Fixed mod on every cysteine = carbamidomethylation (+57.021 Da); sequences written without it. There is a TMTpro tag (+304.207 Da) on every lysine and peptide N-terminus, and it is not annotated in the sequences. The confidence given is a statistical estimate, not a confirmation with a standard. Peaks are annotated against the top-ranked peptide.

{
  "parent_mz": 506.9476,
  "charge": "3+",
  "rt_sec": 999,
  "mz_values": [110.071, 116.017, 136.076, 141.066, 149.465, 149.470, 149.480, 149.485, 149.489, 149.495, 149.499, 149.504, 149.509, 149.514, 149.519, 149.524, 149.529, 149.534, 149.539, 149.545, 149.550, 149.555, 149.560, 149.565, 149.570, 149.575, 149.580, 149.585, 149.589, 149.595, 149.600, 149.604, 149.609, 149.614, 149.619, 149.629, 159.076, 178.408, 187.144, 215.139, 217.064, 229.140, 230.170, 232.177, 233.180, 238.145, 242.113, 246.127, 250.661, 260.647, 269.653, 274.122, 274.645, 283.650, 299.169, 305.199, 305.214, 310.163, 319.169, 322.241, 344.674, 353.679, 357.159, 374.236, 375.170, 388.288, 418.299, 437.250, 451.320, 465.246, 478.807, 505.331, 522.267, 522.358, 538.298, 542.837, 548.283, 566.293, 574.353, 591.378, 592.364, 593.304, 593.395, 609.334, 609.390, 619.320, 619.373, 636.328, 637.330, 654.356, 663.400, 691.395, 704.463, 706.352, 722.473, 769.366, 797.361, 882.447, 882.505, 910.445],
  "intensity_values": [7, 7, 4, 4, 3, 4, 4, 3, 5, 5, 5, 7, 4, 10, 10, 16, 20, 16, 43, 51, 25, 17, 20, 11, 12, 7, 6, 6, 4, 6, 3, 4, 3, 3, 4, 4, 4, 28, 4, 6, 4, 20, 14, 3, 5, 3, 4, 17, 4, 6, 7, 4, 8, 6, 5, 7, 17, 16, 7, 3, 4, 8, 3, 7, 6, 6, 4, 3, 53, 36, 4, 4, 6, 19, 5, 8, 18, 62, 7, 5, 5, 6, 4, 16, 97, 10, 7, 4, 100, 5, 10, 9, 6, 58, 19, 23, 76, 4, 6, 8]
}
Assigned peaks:
- int. TG-H2O, 141.066
- int. TG, 159.076
- int. LT-CO, 187.144
- int. LT, 215.139
- int. CL-CO, 246.127
- int. CL, 274.122
- y3++, 305.199
- cleaved tag, 305.214
- int. CLT-H2O, 357.159
- int. CLT, 375.170
- a1, 437.250
- y1, 451.320
- b1, 465.246
- a2, 538.298
- b2-H2O, 548.283
- b2, 566.293
- y3-H2O, 591.378
- y3-NH3, 592.364
- a3, 609.334
- y3, 609.390
- b3-H2O, 619.320
- b3, 637.330
- y4-H2O, 704.463
- y4, 722.473
- a4, 769.366
- b4, 797.361
- a5, 882.447
- y5, 882.505
- b5, 910.445
Interpretation: CTACLTGK
Chance of being right: 0.99
Modified residues: only the fixed ones
Monoisotopic mass: 1517.8191 Da
Precursor error: +1.2 ppm
Explained intensity: 48%
Neutral mass: 1517.821 Da
Specificity: one end was not made by the enzyme
Residues the ladder does not order: T6-G7

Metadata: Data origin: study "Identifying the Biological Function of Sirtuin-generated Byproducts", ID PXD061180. The sample originates from Homo sapiens. Sample conditions: strain: HCT116; material: cell lysate; extract: soluble fraction after 48-58 °C heat gradient; multiplexed treatments: water control, O-acetyl-ADP-ribose, ADP-ribose, nicotinamide, NAD, AMP (1 mM each). The digesting enzyme was trypsin. Precursors were fragmented using HCD; instrument: Orbitrap Fusion Lumos.